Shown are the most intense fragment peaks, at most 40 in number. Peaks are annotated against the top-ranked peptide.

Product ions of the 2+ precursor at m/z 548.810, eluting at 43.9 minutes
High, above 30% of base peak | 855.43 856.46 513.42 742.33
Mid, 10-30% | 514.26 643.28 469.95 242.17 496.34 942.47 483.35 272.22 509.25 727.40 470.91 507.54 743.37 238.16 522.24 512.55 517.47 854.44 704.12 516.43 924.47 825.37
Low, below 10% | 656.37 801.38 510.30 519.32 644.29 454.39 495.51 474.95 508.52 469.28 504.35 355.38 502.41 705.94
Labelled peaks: 242.17 [y2+]; 454.39 [y4+]; 513.42 [y8++]; 238.16 [b2+]; 643.28 [b5+]; 742.33 [b6+]; 855.43 [b7+]; 942.47 [b8+]; 924.47 [b8-H2O+]; 644.29 [b5+ M+1]; 743.37 [b6+ M+1]; 856.46 [b7+ M+1]
Suggested sequence: AR[Label:13C(6)15N(4)]FEEVLSK[Label:13C(6)15N(2)] (99%)
Modifications: a heavy SILAC label on R2 and a heavy SILAC label on K9; Formula: C36[13C]12H79N7[15N]6O15; Theoretical neutral mass: 1095.6043 Da; Matched intensity: 48%; Backbone bonds with an ion: 6 of 8; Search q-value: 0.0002; Species: Homo sapiens; Observed mass: 1095.605 Da

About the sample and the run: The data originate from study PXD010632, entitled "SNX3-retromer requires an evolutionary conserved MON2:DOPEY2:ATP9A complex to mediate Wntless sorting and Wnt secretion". Sample source (organism): Homo sapiens. Conditions of this sample: strain: RPE-1; material: cell lysate; extract: GFP nanotrap immunoprecipitation; silac channels: GFP (light), GFP-SNX3 (medium), GFP-SNX12 (heavy). The digesting enzyme was trypsin. Setup: LTQ Orbitrap Velos, CID. Fragments were measured at unit resolution, so match them within 0.5 m/z.